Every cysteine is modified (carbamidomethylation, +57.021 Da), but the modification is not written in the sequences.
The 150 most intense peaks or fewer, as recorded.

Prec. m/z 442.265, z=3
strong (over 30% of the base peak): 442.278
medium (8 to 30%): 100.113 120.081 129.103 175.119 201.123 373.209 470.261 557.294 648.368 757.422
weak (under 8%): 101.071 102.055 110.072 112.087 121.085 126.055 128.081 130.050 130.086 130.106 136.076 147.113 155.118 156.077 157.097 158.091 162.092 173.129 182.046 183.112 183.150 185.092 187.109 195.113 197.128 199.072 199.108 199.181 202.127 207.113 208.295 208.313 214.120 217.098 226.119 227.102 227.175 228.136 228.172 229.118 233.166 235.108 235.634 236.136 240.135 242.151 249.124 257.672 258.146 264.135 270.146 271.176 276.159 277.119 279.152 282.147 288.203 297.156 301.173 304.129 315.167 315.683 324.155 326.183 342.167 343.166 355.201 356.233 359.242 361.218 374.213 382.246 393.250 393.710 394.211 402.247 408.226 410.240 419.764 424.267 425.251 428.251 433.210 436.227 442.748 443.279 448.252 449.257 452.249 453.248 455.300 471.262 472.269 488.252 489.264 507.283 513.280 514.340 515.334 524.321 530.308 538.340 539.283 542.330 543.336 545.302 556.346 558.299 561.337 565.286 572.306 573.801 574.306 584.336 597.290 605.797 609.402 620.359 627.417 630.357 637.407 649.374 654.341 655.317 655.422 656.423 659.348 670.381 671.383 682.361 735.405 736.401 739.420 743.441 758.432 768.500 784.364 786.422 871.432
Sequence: VKGGLSIISPPEK, secure, 99%
Modified residues: none
Theoretical neutral mass: 1323.7762 Da
Cleavages seen: 9 of 12
Observed mass: 1323.773 Da
Ions assigned:
- 102.055: immonium E
- 129.103: y1-H2O
- 130.086: y1-NH3
- 130.106: y1-H2O isotope
- 147.113: y1
- 187.109: y3++
- 228.136: GGL internal
- 228.172: b2
- 235.634: y4++
- 236.136: y4++ isotope
- 258.146: y2-H2O
- 264.135: SPP-H2O internal
- 270.146: y5-H2O++
- 276.159: y2
- 279.152: y5++
- 282.147: SPP internal
- 315.167: GGLS internal
- 324.155: PPE internal
- 355.201: y3-H2O
- 373.209: y3
- 374.213: y3 isotope
- 452.249: y4-H2O
- 455.300: b5
- 470.261: y4
- 471.262: y4 isotope
- 472.269: y4 2nd isotope
- 524.321: b6-H2O
- 539.283: y5-H2O
- 542.330: b6
- 543.336: b6 isotope
- 557.294: y5
- 558.299: y5 isotope
- 637.407: b7-H2O
- 670.381: y6
- 671.383: y6 isotope
- 768.500: b8

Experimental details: The proteins were cleaved with trypsin. Acquisition: HCD on Q Exactive HF.